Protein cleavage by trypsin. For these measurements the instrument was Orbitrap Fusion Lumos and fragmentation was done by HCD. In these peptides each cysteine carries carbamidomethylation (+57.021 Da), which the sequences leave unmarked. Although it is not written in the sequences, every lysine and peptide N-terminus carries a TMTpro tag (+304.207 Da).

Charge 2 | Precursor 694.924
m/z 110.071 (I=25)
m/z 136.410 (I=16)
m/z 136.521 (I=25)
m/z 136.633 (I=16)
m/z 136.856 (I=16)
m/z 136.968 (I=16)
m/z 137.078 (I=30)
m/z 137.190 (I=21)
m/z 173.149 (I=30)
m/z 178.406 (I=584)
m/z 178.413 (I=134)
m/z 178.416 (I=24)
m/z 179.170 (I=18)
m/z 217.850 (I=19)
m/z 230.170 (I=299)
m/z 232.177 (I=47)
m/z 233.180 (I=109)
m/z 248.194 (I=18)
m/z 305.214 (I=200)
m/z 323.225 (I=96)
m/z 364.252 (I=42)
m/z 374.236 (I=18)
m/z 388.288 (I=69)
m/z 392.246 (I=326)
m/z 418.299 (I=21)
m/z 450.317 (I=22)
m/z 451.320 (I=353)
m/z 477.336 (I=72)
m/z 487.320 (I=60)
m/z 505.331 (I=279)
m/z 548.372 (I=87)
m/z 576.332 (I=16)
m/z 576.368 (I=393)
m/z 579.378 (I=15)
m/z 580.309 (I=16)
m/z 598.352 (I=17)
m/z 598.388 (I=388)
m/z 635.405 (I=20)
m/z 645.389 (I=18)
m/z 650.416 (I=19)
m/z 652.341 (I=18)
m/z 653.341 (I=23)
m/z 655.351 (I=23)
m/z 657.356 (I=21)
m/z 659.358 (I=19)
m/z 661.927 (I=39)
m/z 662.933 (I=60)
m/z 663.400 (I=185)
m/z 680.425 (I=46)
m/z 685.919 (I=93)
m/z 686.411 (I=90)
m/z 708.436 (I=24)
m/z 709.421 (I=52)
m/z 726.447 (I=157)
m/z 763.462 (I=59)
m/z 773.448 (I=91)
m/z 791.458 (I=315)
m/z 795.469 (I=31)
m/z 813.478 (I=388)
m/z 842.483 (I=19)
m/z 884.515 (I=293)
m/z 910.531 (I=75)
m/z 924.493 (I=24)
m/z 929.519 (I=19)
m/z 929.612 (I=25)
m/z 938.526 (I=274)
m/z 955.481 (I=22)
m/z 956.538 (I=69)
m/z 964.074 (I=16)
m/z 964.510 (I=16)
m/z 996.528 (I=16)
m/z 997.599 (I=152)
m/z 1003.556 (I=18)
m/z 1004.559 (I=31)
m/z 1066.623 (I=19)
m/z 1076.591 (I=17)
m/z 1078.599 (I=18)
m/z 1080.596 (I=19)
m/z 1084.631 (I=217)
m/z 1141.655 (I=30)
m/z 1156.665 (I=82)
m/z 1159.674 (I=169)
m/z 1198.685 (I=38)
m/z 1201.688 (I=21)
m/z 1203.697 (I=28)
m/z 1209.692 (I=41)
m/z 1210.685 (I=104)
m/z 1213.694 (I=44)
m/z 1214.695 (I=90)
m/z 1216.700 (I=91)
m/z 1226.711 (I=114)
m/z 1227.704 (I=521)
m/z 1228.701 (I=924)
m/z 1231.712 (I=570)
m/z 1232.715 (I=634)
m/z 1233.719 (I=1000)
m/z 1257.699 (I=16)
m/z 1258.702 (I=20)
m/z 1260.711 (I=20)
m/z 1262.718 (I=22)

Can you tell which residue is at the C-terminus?
Lysine (K).

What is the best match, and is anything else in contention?
SLASQFK
Match confidence: 99%
Other candidates: none

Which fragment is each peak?
451.320 y1
598.388 y2
726.447 y3
813.478 y4
884.515 y5
997.599 y6
392.246 b1
505.331 b2
576.368 b3
663.400 b4
791.458 b5
938.526 b6
708.436 y3-H2O
709.421 y3-NH3
795.469 y4-H2O
487.320 b2-H2O
645.389 b4-H2O
773.448 b5-H2O
364.252 a1
477.336 a2
548.372 a3
635.405 a4
763.462 a5
910.531 a6
685.919 parent-H2O^2+
686.411 parent-NH3^2+
305.214 tag ion